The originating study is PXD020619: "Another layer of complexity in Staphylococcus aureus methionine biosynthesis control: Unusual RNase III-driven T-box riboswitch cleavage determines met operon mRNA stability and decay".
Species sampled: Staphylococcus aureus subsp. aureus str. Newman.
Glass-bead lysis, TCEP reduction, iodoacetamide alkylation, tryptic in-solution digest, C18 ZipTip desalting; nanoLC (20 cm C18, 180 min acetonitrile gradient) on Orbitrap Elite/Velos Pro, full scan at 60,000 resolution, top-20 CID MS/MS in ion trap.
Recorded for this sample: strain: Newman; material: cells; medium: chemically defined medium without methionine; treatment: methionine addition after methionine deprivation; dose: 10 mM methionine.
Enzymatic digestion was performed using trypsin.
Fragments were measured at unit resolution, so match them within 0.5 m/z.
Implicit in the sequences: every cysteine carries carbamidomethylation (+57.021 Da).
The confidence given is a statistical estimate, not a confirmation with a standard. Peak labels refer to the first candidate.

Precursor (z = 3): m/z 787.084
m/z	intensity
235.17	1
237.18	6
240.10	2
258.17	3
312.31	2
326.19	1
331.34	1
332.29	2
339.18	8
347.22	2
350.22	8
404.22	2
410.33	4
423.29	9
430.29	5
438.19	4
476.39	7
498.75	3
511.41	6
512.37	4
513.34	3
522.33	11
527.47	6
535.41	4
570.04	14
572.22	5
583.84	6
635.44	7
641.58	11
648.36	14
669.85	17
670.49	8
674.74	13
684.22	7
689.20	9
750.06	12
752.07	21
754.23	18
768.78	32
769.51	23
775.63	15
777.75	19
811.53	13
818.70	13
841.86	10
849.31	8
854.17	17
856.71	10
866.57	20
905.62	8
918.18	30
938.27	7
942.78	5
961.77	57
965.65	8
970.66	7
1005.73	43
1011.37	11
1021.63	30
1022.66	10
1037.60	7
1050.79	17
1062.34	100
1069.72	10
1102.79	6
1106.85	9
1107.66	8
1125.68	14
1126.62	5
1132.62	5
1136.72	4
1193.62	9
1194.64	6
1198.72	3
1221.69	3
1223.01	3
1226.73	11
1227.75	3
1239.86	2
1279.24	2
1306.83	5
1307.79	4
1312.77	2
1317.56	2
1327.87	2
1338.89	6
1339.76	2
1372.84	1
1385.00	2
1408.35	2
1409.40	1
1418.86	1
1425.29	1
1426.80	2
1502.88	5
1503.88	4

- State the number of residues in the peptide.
  The peptide is 22 residues long.

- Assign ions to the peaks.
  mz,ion
476.39,y4
648.36,y6 +GD
811.53,y7 +Y
1021.63,y9 +PL
1136.72,y10 +D
1193.62,y11 +G
1306.83,y12 +I
1502.88,y14 +PV
752.07,y14^2
849.31,y16^2 +GH
905.62,y17^2 +I
1005.73,y19^2 +AE
1062.34,y20^2 +L
754.23,y21^3 +H
237.18,b2 +VH
350.22,b3 +L
527.47,b10^2
583.84,b11^2 +I
1338.89,b13 +GD
669.85,b13^2
856.71,b16^2 +PLY
942.78,b18^2 +GD
522.33,a5
635.44,a6
1022.66,y9+i
1194.64,y11+i
1307.79,y12+i
1339.76,b13+i
1503.88,y14+i

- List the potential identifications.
  VHLAEIGHPVIGDPLYGDSTLR
Posterior probability: 99%

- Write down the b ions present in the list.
  b2, b3, b10, b11, b13, b16 and b18.

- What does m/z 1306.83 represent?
  What appears at m/z 1306.83 is y12, namely the last 12 residues (IGDPLYGDSTLR), charge 1+.

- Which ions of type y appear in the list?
  y4, y6, y7, y9, y10, y11, y12, y14, y16, y17, y19, y20 and y21.

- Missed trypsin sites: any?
  Zero missed sites.